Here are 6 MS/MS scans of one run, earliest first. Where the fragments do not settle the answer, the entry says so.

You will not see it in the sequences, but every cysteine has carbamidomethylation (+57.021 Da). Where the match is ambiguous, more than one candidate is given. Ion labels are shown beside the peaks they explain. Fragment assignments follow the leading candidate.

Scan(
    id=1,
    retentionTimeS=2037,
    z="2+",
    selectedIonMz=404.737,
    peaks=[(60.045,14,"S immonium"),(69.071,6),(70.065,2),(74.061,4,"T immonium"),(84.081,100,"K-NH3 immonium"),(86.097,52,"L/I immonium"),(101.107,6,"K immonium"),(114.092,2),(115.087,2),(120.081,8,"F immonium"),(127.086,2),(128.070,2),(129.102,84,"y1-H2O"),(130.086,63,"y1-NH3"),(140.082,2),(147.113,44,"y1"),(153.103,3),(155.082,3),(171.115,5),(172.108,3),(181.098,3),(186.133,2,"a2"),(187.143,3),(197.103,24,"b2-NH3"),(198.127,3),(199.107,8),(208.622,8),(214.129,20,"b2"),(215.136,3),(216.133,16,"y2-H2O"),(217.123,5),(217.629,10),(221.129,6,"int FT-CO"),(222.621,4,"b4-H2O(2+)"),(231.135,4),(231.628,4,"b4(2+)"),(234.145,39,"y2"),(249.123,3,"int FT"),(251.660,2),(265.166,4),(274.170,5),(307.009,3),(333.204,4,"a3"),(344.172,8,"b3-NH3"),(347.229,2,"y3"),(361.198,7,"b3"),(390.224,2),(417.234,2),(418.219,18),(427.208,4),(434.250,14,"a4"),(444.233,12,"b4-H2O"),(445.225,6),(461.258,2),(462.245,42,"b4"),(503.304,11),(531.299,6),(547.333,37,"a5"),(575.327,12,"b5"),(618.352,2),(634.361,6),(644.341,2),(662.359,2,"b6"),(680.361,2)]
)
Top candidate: GRFTISK
ID confidence: 65%
Not ruled out: none of these 35%

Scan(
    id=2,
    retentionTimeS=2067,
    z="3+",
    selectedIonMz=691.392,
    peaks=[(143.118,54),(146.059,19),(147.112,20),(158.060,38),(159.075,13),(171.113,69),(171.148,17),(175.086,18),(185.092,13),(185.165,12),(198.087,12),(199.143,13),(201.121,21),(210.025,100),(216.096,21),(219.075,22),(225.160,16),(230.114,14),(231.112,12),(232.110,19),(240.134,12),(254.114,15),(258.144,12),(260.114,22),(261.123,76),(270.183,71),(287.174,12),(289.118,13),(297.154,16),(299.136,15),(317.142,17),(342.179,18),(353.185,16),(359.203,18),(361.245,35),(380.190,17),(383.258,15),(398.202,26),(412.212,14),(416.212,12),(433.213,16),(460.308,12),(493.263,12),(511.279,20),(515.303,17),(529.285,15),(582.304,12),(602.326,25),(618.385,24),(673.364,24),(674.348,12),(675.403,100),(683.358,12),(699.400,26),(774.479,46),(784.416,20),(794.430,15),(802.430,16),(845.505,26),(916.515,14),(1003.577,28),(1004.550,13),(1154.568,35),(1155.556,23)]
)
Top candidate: unknown

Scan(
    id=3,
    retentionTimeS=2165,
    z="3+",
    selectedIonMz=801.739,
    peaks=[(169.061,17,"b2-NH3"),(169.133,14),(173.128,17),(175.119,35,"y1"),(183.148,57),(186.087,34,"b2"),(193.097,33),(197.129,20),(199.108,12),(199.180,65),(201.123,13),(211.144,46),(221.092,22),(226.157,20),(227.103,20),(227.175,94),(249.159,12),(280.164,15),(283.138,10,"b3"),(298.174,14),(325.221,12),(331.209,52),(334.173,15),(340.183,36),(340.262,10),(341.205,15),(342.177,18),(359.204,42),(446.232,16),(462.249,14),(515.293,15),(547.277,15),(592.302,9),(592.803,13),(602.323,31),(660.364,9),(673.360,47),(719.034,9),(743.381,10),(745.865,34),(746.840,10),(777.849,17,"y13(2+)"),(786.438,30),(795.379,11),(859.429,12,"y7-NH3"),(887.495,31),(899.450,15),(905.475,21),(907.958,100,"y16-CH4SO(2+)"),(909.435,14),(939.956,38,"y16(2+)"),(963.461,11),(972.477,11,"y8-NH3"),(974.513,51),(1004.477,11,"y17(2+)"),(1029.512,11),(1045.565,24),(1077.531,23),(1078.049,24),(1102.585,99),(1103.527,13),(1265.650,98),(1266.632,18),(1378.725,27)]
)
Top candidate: GQPLEPKVYTM[+15.9949]GPP[+15.9949]REELSSR
ID confidence: 15%
Not ruled out: GQPLEPKVYTM[+15.9949]GP[+15.9949]PREELSSR 15%; none of these 70%
The doubt is over which residue is modified.

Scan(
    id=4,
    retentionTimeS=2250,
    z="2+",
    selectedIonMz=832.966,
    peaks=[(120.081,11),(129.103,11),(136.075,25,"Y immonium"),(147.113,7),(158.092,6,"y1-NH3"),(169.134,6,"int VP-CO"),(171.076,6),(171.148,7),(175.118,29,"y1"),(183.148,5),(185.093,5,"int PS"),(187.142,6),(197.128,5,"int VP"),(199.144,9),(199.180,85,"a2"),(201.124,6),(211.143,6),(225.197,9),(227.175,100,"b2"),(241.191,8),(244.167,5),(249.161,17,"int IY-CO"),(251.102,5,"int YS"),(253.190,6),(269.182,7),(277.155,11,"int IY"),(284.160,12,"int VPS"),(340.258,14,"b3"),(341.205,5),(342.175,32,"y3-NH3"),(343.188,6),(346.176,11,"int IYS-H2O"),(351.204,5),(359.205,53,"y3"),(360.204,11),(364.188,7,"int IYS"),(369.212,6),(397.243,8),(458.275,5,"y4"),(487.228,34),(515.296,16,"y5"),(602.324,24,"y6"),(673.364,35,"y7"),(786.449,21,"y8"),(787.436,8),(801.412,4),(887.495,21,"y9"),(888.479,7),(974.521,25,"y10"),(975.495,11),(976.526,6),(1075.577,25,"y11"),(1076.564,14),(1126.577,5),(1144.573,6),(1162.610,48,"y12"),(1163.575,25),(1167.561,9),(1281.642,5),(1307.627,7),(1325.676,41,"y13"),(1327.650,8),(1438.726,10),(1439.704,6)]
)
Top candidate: LLIYSTSTLASGVPSR
ID confidence: 75%
Not ruled out: none of these 25%

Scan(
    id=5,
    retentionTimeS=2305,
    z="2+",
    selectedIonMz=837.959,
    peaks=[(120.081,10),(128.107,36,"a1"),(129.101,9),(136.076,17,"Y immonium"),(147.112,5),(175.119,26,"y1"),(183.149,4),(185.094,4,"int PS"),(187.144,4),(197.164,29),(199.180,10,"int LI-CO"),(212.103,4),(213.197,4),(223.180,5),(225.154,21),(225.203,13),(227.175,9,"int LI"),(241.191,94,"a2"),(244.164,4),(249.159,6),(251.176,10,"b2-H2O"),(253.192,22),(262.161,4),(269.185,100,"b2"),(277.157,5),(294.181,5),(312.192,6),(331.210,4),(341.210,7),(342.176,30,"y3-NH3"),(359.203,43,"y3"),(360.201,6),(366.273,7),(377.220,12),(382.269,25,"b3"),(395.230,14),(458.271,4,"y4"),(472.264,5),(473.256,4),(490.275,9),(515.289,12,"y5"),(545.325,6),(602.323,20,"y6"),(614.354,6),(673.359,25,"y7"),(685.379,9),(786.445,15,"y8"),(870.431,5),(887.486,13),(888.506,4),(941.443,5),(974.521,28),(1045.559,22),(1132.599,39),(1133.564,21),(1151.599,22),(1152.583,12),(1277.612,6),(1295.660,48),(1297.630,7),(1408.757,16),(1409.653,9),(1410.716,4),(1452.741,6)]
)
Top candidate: [+42.0106]-LLIYAASDLASGVPSR
ID confidence: 85%
Not ruled out: none of these 15%
Residues whose order the peaks leave open: L1-L2, Y4-D8, P14-S15

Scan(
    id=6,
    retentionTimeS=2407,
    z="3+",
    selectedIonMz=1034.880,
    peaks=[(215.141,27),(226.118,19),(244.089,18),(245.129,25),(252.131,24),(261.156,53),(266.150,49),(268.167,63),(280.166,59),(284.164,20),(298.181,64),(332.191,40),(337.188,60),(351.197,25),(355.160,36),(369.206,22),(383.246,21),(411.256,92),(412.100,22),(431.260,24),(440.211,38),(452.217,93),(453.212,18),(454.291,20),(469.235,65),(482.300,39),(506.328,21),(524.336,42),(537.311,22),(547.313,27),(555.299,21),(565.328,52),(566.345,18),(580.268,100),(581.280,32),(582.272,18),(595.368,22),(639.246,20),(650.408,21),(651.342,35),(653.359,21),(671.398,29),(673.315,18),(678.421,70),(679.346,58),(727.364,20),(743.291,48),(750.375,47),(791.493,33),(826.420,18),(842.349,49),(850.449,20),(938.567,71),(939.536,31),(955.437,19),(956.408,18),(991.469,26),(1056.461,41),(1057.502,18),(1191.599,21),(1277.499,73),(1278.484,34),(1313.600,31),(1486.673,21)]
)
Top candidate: unknown

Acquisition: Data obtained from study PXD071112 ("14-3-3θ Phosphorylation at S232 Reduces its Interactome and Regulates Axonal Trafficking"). This one is from Mus musculus. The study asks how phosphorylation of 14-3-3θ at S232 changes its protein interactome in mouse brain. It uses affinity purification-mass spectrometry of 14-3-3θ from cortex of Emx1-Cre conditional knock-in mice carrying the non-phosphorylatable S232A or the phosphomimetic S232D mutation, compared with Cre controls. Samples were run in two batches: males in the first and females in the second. Digested with trypsin. MS2 spectra: HCD, acquired on LTQ Orbitrap Velos.